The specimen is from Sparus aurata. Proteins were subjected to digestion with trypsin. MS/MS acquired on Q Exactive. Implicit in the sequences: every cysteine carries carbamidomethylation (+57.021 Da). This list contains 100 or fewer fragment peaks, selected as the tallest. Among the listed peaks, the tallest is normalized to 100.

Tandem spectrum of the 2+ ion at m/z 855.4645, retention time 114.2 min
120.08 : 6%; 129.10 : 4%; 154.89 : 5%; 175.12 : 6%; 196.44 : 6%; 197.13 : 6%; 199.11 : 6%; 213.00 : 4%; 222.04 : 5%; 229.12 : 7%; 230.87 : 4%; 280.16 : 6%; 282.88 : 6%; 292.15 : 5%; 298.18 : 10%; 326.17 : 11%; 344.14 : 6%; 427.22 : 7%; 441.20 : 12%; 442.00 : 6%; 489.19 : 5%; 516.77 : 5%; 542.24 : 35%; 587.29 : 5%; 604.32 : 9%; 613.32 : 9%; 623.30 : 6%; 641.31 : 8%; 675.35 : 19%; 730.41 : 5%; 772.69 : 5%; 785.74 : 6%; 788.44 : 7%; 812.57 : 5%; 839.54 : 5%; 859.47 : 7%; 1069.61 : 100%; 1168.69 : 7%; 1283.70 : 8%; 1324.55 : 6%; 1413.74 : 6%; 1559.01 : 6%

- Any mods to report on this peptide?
  None.

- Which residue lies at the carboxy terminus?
  Arginine, written R.

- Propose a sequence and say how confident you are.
  TPVEDVPLAIAPFQGR - 0.99

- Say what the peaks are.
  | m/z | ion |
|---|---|
| 120.08 | F immonium |
| 175.12 | y1 |
| 197.13 | internal PV |
| 199.11 | b2 |
| 229.12 | internal VE |
| 280.16 | b3-H2O |
| 298.18 | b3 |
| 326.17 | internal PVE |
| 344.14 | internal VED |
| 427.22 | b4 |
| 441.20 | internal PVED |
| 542.24 | b5 |
| 587.29 | y5-NH3 |
| 604.32 | y5 |
| 613.32 | a6 |
| 623.30 | b6-H2O |
| 641.31 | b6 |
| 675.35 | y6 |
| 788.44 | y7 |
| 859.47 | y8 |
| 1069.61 | y10 |
| 1168.69 | y11 |
| 1283.70 | y12 |

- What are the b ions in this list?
  b2, b3, b4, b5 and b6.

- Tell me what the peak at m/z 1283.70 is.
  The peak at m/z 1283.70 is the ion y12, which here means the last 12 residues (DVPLAIAPFQGR), charge 1+.

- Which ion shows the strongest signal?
  m/z 1069.61 represents y10, namely the last 10 residues (PLAIAPFQGR), charge 1+.

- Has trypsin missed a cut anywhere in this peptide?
  No missed cleavages.